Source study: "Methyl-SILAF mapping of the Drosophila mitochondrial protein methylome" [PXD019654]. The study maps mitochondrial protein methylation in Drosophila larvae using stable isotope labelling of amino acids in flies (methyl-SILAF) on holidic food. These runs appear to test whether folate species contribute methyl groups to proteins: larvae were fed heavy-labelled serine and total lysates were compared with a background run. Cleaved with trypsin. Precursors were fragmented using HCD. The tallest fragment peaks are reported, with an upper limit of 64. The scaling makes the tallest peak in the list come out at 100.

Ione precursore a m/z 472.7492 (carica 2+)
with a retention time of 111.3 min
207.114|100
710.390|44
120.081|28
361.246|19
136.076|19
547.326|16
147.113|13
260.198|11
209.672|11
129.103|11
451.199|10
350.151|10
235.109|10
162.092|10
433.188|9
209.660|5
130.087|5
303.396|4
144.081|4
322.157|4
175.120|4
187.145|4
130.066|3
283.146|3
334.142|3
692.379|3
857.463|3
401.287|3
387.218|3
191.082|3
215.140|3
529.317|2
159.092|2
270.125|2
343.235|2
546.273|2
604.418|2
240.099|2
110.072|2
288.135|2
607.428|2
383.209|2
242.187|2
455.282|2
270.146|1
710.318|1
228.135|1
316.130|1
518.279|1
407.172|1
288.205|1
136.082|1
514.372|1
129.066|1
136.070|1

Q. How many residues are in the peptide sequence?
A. 7 residues in total.

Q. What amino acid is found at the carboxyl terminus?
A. Lysine, K.

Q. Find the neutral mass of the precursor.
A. 943.484 Da = 2 × (m/z − 1.00728).

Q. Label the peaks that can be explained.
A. 120.081 [F immonium], 129.103 [y1-H2O], 130.087 [y1-NH3], 136.076 [Y immonium], 147.113 [y1], 159.092 [W immonium], 187.145 [internal TL-CO], 207.114 [a2], 215.140 [internal TL], 235.109 [b2], 242.187 [y2-H2O], 260.198 [y2], 270.125 [internal WT-H2O], 288.135 [internal WT], 322.157 [internal YW-CO], 343.235 [y3-H2O], 350.151 [internal YW], 361.246 [y3], 433.188 [internal YWT-H2O], 451.199 [internal YWT], 529.317 [y4-H2O], 547.326 [y4], 692.379 [y5-H2O], 710.390 [y5], 857.463 [y6]

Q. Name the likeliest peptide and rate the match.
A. SFYWTLK - 0.99

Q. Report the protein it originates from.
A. GM01519p (Pld3, Q9VIF2), residues 128 to 134.

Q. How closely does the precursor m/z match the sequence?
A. Calculated m/z 472.7475 implies an error of +3.7 ppm.